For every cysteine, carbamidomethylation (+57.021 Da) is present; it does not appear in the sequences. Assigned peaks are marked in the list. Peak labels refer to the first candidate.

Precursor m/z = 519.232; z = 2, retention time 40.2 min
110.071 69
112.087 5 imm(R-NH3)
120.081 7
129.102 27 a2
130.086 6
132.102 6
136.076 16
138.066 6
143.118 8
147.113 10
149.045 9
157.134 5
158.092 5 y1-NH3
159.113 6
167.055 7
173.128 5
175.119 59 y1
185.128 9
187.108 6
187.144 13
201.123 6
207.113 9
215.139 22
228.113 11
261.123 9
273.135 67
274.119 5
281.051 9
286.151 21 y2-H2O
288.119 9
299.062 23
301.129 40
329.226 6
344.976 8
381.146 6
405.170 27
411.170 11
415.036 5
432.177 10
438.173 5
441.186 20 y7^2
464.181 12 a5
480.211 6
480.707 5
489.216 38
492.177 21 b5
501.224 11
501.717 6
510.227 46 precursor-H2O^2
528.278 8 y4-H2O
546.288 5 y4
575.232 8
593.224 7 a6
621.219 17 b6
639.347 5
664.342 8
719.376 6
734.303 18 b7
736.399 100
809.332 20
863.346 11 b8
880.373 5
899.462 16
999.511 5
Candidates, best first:
1. GVPAEEIER, carrying a calcium ion in place of two protons (+37.947 Da) at an undetermined site - 0.90
Taxon: Bos taurus; Measured neutral mass: 1036.449 Da

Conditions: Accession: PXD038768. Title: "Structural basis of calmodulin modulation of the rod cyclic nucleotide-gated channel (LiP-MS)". The analysed material came from Bos taurus. Proteins were digested with trypsin. Note that the data were acquired on Orbitrap Exploris 480 with HCD fragmentation.